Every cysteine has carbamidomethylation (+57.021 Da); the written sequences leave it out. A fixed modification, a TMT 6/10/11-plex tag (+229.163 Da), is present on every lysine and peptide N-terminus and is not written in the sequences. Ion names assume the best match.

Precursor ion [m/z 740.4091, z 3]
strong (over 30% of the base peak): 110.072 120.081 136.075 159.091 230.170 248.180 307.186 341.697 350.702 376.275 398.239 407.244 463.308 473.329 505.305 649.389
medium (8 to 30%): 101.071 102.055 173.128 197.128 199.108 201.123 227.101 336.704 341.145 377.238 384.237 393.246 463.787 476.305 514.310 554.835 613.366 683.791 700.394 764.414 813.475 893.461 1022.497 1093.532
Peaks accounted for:
| m/z | ion |
|---|---|
| 505.305 | b7-H2O++ |
| 230.170 | tag ion |
| 350.702 | b4++ |
| 376.275 | y1 |
| 110.072 | immonium H |
| 159.091 | immonium W |
| 341.697 | b4-H2O++ |
| 463.308 | y2 |
| 120.081 | immonium F |
| 307.186 | b3++ |
| 649.389 | y3 |
| 407.244 | b5++ |
| 398.239 | b5-H2O++ |
| 476.305 | b2 |
| 700.394 | b4 |
| 764.414 | y4 |
| 1093.532 | y7 |
| 1022.497 | y6 |
| 613.366 | b3 |
| 463.787 | b6++ |
| 173.128 | internal-SI-CO |
| 201.123 | internal-SI |
| 514.310 | b7++ |
| 893.461 | y5 |
| 813.475 | b5 |
| 554.835 | b8-H2O++ |
| 377.238 | b1 |
| 102.055 | immonium E |
Best candidate: FVHSILTVAEEDWSK (confidence 99%)
Modified residues: only the fixed ones
Elemental formula: C97[13C]8H161N21[15N]2O29
Monoisotopic mass: 2218.2040 Da
Mass error: +0.7 ppm
Share of listed intensity explained: 79%
Bond coverage: 14 of 14
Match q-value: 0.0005
Measured neutral mass: 2218.205 Da
Specificity: one end was not made by the enzyme
Order not fixed by the main ion series: none

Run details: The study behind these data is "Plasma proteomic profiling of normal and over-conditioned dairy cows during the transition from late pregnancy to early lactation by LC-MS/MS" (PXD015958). The sample originates from Bos taurus. The proteins were cleaved with trypsin. The mass spectrometer was Q Exactive Plus.